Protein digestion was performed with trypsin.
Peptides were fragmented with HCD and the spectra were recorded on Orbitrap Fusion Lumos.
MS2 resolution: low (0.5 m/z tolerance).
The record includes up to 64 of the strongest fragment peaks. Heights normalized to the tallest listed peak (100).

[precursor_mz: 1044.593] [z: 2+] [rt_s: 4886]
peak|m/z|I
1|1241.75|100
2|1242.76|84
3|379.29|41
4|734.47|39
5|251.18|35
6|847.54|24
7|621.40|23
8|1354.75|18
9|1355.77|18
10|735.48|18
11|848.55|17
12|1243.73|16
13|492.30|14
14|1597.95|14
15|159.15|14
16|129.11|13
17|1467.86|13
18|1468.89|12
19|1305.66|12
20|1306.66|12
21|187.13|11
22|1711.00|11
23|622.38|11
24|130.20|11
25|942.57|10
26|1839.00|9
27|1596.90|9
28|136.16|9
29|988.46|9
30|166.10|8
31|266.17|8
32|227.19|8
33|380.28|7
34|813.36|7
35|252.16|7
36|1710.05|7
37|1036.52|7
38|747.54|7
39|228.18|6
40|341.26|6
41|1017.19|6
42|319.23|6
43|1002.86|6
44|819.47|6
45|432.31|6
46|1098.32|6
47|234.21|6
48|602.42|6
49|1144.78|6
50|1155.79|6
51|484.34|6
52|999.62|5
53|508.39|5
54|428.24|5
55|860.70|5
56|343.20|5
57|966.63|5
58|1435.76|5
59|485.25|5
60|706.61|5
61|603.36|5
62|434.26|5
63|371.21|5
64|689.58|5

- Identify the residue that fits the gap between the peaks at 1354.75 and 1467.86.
  The separation is 113.11, consistent with leucine or isoleucine (L/I) at residue mass 113.08.

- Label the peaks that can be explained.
  319.23  y3 +SGR
432.31  y4 +I
602.42  y6 +AV
942.57  y9 +QLV
1144.78  y11 +SD
1241.75  y12 +P
1354.75  y13 +I
1467.86  y14 +L
1596.90  y15 +E
1710.05  y16 +I
988.46  y18²⁺ +HQ
251.18  b2 +IH
379.29  b3 +Q
492.30  b4 +I
621.40  b5 +E
734.47  b6 +L
847.54  b7 +I
234.21  b2-NH3
1839.00  b17-H2O
819.47  a7
380.28  b3+i
622.38  b5+i
735.48  b6+i
848.55  b7+i
1242.76  y12+i
1355.77  y13+i

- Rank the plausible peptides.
  IHQIELIPSDQLVAVISGR
Est. probability: 99%

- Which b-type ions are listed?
  b2, b3, b4, b5, b6 and b7.

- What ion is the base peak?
  That peak, m/z 1241.75, is y12: the last 12 residues (PSDQLVAVISGR), charge 1+.

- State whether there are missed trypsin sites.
  Zero missed sites.